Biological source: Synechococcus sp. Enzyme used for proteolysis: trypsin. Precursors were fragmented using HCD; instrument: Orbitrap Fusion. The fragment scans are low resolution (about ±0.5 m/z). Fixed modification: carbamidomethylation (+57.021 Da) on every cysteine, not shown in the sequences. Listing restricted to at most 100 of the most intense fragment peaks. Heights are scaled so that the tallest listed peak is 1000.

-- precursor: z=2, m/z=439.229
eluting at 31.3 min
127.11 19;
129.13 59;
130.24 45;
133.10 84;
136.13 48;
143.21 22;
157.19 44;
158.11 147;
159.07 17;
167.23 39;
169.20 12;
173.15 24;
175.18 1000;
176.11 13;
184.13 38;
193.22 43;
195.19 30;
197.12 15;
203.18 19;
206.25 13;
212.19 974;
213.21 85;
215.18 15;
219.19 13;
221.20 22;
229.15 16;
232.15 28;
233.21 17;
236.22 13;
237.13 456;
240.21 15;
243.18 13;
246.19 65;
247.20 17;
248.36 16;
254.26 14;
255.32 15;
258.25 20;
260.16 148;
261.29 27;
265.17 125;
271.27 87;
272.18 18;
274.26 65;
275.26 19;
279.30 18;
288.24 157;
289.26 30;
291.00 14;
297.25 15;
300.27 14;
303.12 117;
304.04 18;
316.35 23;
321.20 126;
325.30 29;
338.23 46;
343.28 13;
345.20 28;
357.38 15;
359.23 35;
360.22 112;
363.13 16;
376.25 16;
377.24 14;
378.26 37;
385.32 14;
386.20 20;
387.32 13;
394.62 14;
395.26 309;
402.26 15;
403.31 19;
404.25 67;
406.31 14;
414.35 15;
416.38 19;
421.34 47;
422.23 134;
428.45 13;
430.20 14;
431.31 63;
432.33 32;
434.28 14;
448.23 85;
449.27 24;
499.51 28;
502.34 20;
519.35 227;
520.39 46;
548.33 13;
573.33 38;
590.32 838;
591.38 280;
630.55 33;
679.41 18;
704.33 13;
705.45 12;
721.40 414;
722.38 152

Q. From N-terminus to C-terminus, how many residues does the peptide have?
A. It contains 7 residues.

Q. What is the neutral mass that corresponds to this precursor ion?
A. Taking the proton mass 1.00728 off the m/z and then multiplying by 2 gives 876.443 Da.

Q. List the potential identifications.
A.
#1 RMAACLR (secure)

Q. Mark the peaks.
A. y1 (175.18); y5 (590.32); y6 (721.40); y5 13C (591.38); y4 (519.35); b2 or y2 (288.24); y6 13C (722.38); a2 (260.16); y1-NH3 (158.11); y2-NH3 or b2-NH3 (271.27); y3 (448.23); a1 (129.13); y4 13C (520.39); y1-H2O (157.19); b3 (359.23); y3 13C (449.27); y4-NH3 (502.34)